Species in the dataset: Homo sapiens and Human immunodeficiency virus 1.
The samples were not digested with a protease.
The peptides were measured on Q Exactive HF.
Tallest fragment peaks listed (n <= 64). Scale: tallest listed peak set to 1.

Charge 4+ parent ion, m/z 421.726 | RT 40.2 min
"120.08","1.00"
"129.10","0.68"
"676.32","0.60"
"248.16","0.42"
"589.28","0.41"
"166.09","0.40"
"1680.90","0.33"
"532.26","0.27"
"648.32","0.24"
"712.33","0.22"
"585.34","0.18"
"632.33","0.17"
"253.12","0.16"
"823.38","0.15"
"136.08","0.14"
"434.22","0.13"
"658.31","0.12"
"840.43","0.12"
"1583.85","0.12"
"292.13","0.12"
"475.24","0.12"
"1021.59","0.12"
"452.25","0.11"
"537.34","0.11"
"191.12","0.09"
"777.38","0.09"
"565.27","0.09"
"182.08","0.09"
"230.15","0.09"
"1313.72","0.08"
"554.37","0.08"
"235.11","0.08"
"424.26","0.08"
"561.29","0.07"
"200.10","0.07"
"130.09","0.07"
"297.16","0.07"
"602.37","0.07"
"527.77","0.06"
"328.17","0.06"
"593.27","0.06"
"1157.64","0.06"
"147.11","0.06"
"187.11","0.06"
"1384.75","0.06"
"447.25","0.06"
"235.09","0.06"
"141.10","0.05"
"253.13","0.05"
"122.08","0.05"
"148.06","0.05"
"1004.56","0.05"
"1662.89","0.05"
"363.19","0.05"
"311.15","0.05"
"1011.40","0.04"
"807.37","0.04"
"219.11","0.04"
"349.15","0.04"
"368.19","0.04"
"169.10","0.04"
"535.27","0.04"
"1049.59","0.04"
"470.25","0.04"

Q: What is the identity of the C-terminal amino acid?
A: Lysine [K].

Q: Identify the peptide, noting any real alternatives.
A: KKEMLDVKFMADTK (0.99)

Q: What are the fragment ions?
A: 120.08 = F immonium, 129.10 = b2²⁺, 130.09 = y1-NH3, 147.11 = y1, 230.15 = y2-H2O, 248.16 = y2, 363.19 = y3, 434.22 = y4, 470.25 = y8²⁺, 527.77 = y9²⁺, 565.27 = y5, 712.33 = y6, 840.43 = y7